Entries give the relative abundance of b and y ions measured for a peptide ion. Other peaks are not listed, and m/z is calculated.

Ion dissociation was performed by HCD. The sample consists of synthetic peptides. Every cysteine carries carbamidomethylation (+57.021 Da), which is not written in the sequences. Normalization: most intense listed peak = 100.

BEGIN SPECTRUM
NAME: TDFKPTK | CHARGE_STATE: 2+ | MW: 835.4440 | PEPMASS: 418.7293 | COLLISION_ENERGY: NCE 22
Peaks
(620.377,100) = y5,
(310.692,78) = y5^2,
(217.082,65) = b2,
(345.213,28) = y3,
(368.205,23) = y6^2,
(147.113,22) = y1,
(735.404,22) = y6,
(473.308,16) = y4,
(690.346,14) = b6,
(364.150,4) = b3
END SPECTRUM

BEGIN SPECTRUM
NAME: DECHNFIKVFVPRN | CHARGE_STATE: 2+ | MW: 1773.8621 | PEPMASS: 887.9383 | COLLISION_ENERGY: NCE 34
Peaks
(386.215,100) = y3,
(656.209,88) = b5,
(859.515,85) = y7,
(731.420,68) = y6,
(632.352,58) = y5,
(803.278,55) = b6,
(542.166,50) = b4,
(485.283,36) = y4,
(245.077,28) = b2,
(405.107,27) = b3,
(133.061,19) = y1,
(289.162,8) = y2
END SPECTRUM

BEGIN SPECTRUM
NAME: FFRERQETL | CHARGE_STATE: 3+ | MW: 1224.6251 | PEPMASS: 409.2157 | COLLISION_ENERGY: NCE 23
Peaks
(547.773,100) = b8^2,
(497.249,51) = b7^2,
(132.102,22) = y1,
(539.786,22) = y8^2,
(233.150,4) = y2,
(466.251,4) = y7^2,
(432.727,3) = b6^2,
(368.698,1) = b5^2
END SPECTRUM

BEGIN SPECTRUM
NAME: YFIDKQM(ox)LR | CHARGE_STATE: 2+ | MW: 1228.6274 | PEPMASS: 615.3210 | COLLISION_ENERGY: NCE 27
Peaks
(311.139,100) = b2,
(806.419,89) = y6,
(460.255,67) = y7^2,
(919.503,67) = y7,
(533.789,56) = y8^2,
(691.392,44) = y5,
(563.297,33) = y4,
(175.119,22) = y1,
(403.713,11) = y6^2
END SPECTRUM

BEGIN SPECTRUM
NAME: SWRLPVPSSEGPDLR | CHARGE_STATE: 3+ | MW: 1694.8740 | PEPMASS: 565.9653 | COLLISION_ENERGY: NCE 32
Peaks
(739.425,100) = b6,
(288.203,48) = y2,
(557.304,41) = y5,
(957.464,37) = y9,
(320.682,35) = b5^2,
(860.411,35) = y8,
(479.235,32) = y9^2,
(773.379,29) = y7,
(543.304,19) = b4,
(500.283,12) = y4,
(686.347,12) = y6,
(430.220,7) = b3,
(175.119,6) = y1,
(370.216,5) = b6^2,
(250.645,4) = y4^2,
(418.742,4) = b7^2,
(640.357,4) = b5,
(711.889,4) = y13^2,
(272.156,3) = b4^2,
(923.510,3) = b8,
(403.230,2) = y3,
(1010.542,2) = b9
END SPECTRUM